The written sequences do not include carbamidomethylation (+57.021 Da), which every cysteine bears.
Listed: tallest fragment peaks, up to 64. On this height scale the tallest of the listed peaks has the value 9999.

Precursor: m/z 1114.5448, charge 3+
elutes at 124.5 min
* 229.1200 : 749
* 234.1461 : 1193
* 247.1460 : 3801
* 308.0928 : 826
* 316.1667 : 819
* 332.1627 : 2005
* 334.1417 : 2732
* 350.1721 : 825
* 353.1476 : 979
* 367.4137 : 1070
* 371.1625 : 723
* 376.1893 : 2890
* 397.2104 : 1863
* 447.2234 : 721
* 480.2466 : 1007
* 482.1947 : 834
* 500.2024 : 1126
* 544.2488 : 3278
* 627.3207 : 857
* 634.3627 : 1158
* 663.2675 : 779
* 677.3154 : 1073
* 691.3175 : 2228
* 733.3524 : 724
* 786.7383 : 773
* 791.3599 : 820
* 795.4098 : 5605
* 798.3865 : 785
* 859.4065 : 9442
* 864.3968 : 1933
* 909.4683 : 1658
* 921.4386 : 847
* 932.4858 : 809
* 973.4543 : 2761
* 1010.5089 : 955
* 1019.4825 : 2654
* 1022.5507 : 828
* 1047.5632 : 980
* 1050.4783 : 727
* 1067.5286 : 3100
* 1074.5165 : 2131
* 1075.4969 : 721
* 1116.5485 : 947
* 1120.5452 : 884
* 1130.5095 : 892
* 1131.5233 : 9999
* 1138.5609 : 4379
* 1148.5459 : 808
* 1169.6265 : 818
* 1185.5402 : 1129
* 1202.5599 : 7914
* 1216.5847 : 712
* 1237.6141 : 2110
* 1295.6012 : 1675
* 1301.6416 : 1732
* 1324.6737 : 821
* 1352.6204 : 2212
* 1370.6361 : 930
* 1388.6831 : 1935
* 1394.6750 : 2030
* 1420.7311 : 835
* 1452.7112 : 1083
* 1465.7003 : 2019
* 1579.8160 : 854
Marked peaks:
- 1131.5233: y10
- 859.4065: y7
- 1202.5599: y11
- 795.4098: y7-CH4SO
- 1138.5609: y11-CH4SO
- 247.1460: b2
- 544.2488: y4
- 1067.5286: y10-CH4SO
- 376.1893: b3
- 973.4543: y8
- 334.1417: internal FAD
- 691.3175: y5
- 1394.6750: b12
- 864.3968: b15²⁺
- 397.2104: y3
- 1301.6416: y12
- 1295.6012: b11
- 234.1461: y2
- 1185.5402: y11-NH3
- 500.2024: internal PGSEE
- 480.2466: y4-CH4SO
- 1010.5089: y9-CH4SO
- 1370.6361: y13-H2O
- 627.3207: y5-CH4SO
- 316.1667: internal PAF
- 1148.5459: b10-H2O
- 663.2675: internal PGSEEY
- 229.1200: internal VE
Possible peptides: {"FVEPGSEEYKEVFADLLSVAGTNPAFM(ox)YSK": 0.85}
Modifications: oxidation on M27
Calculated monoisotopic mass: 3340.5850 Da
Precursor error: +8.3 ppm
Intensity explained: 66%
Bonds covered: 14 of 29
Protein match: Putative vitellogenin-1 (A0A4D5RGV6)
Position in protein: 402-431
Taxon: Ixodes scapularis
Precursor neutral mass: 3340.613 Da
Order not shown by the fragments: F1-V2, P4-E11, F13-D15, L16-S18, G21-T22, P24-A25, S29-K30

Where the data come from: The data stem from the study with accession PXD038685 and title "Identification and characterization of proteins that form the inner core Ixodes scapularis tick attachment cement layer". The study's record names Ixodes scapularis and Oryctolagus cuniculus. The study identifies proteins forming the inner core layer of Ixodes scapularis attachment cement, aiming to find targets whose disruption would prevent tick feeding. Cement was isolated by laser-capture microdissection from cryosections of rabbit skin biopsies at sites where adult female ticks had been attached for 6 h or 24 h, and proteins were identified by LC-MS/MS, with unfed tick mouthparts used for comparison. Conditions of this sample: extract: urea protein extract, trypsin digest. The proteins had been digested by trypsin. Mass spectrometer: Q Exactive HF.